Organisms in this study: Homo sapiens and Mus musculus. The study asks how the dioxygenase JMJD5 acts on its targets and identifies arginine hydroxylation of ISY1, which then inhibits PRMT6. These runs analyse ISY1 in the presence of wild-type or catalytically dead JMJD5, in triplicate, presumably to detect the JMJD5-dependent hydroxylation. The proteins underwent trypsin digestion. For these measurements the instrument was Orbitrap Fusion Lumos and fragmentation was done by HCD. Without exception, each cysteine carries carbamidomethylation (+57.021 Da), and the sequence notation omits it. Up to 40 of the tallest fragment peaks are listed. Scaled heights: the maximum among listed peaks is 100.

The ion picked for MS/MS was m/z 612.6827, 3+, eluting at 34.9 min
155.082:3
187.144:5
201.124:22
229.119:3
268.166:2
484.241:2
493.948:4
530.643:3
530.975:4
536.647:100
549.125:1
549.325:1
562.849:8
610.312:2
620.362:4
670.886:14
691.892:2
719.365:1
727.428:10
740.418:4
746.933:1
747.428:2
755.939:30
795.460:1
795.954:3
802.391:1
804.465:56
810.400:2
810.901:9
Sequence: DIPGLTDTTVPRRLGPK 90%
PTMs: none
Elemental formula: C80H138N24O25
Calculated mass: 1835.0265 Da
Intensity explained: 87%
Bond coverage: 6 of 16
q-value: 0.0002
Precursor neutral mass: 1835.026 Da
Fragment assignments:
562.85 → y10²⁺
620.36 → y11²⁺ +D
670.89 → y12²⁺ +T
727.43 → y13²⁺ +L
755.94 → y14²⁺ +G
804.47 → y15²⁺ +P
536.65 → y15³⁺
229.12 → b2 +DI
746.93 → y14-H2O²⁺
747.43 → y14-NH3²⁺
795.46 → y15-H2O²⁺
795.95 → y15-NH3²⁺
201.12 → a2
155.08 → internal PG
268.17 → internal IPG
484.24 → internal PGLTD